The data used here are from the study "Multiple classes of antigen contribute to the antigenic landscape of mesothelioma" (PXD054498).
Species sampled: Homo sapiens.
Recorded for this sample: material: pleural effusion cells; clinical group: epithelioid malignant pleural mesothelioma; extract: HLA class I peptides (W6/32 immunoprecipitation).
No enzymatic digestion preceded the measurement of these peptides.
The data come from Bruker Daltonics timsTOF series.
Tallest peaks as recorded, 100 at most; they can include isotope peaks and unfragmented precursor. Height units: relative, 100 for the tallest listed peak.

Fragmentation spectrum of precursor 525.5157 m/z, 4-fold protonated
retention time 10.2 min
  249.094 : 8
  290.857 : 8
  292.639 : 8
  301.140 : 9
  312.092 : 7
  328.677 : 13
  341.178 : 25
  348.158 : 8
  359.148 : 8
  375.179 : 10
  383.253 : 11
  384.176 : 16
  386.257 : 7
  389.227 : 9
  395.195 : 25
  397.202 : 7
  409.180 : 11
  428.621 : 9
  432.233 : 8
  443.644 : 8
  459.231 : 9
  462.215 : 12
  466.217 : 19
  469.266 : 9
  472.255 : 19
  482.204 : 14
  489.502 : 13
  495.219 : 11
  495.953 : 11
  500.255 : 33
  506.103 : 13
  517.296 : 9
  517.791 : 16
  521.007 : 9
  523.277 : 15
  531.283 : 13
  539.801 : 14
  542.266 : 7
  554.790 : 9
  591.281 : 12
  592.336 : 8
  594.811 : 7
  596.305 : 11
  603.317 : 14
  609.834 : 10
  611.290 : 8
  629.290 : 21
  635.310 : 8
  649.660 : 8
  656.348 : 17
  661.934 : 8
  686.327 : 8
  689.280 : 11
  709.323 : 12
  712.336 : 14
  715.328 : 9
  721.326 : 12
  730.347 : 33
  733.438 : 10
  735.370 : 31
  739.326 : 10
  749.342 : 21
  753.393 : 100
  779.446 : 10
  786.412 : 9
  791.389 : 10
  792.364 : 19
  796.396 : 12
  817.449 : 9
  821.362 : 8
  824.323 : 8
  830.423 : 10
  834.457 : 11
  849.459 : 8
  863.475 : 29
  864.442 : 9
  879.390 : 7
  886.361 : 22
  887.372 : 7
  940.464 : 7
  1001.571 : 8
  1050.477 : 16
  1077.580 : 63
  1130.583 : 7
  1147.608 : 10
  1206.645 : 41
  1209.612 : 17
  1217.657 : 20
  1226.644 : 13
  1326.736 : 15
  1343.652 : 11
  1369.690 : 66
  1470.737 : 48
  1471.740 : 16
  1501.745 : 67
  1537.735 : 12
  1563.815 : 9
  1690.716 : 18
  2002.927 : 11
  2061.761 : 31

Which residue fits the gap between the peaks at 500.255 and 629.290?
The gap is 129.035, which matches glutamate (E), residue mass 129.043.

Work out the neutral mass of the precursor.
2098.034 Da, i.e. (m/z − 1.00728) × 4.

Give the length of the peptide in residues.
17 residues in total.

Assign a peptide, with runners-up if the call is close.
TRNQETYETLKHEKPPQ
Estimated probability: 99%

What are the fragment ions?
341.178 (y(3)+), 359.148 (internal QET), 395.195 (internal KHE), 432.233 (y(7)++), 469.266 (y(4)+), 472.255 (a(4)+), 500.255 (b(4)+), 521.007 (precursor-H2O++++), 594.811 (y(10)-H2O++), 611.290 (b(5)-H2O+), 629.290 (b(5)+), 712.336 (b(6)-H2O+), 730.347 (b(6)+), 735.370 (y(6)+), 791.389 (y(13)-H2O++), 863.475 (y(7)+), 864.442 (y(14)++), 1077.580 (y(9)+), 1206.645 (y(10)+), 1369.690 (y(11)+), 1470.737 (y(12)+), 1471.740 (y(12)+ M+1), 1501.745 (b(12)+)

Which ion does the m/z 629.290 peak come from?
m/z 629.290 is assigned as b(5)+, that is, the first 5 residues (TRNQE), charge 1+.

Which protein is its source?
High affinity immunoglobulin epsilon receptor subunit gamma (FCER1G, P30273), residues 70 to 86.

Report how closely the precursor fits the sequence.
m/z calculated: 525.5184. Resulting error: -5.1 ppm.